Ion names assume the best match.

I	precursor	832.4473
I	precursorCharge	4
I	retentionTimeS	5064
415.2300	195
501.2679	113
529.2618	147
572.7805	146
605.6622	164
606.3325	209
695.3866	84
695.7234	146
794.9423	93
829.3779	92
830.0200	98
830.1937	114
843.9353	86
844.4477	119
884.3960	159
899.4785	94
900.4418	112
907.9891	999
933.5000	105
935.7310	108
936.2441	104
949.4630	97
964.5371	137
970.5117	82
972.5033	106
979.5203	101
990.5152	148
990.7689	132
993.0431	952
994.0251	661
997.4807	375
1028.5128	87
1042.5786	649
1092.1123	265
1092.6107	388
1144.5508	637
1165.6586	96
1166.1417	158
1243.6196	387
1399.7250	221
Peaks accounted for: [(794.9423, "y14^2"), (907.9891, "y16^2"), (605.6622, "y16^3"), (964.5371, "y17^2"), (993.0431, "y18^2"), (1042.5786, "y19^2"), (695.3866, "y19^3"), (1092.1123, "y20^2"), (933.5000, "y25^3"), (529.2618, "b4"), (884.3960, "b7"), (997.4807, "b8"), (1144.5508, "b9"), (572.7805, "b9^2"), (1243.6196, "b10"), (899.4785, "y16-NH3^2"), (501.2679, "a4"), (695.7234, "y19^3 iso1"), (1092.6107, "y20^2 iso1")]
Possible peptides: {"FLMHPEELFVVGLPEGISLRRPNC(+57.02)FGIAK": "very likely, 90%"}
Chemical formula: C153H240N40O39S2; Error: +4.0 ppm; Share of listed intensity explained: 66%; Organism: Homo sapiens; Observed mass: 3325.760 Da

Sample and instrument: Sample organism: Homo sapiens. Sample conditions: strain: U2OS; treatment: untreated; time: 0 h; extract: His10-SUMO-2 conjugate purification (denaturing). Proteolysis: trypsin. Dissociation method: HCD.